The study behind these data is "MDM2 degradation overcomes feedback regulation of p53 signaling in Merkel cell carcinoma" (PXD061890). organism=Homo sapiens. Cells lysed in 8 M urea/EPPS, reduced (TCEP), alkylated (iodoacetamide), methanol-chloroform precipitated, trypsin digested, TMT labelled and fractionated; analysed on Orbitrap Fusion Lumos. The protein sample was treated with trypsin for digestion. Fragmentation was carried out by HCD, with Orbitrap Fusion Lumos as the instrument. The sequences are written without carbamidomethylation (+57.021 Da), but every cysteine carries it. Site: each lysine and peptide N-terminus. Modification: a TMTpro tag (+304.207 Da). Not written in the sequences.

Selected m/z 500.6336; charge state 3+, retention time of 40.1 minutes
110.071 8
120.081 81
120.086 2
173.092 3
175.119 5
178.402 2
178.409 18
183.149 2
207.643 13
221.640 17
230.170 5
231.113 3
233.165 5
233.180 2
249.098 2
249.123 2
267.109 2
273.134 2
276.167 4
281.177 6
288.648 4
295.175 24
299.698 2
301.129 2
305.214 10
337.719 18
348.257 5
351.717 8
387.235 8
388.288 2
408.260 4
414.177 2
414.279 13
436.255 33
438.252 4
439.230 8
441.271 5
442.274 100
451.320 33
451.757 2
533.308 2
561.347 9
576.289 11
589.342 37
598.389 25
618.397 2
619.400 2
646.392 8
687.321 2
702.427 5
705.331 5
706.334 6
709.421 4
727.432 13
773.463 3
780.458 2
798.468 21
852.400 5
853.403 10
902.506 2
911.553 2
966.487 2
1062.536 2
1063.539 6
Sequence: LFHAEFK 70%; LFAHEFK 5%
Measured neutral mass: 1498.879 Da
Peak annotations (first sequence): imm(F) at 120.081 | y1 at 451.320 | y2 at 598.389 | y4 at 798.468 | y3 at 727.432 | intact tag at 305.214 | imm(H) at 110.071 | b3^2 at 351.717 | b4^2 at 387.235 | b3 at 702.427 | y3-H2O at 709.421 | b4 at 773.463 | b5 at 902.506 | y2^2 at 299.698 | y4-H2O at 780.458 | b5^2 at 451.757
Likely co-fragmented peptide: MPLFEHYTR, charge 3, m/z 499.93; its peaks: y1 at 175.119 | y2 at 276.167 | y3 at 439.230 | b2 at 533.308 | y4 at 576.289 | b3 at 646.392 | y5 at 705.331 | y6 at 852.400 | y8 at 1062.536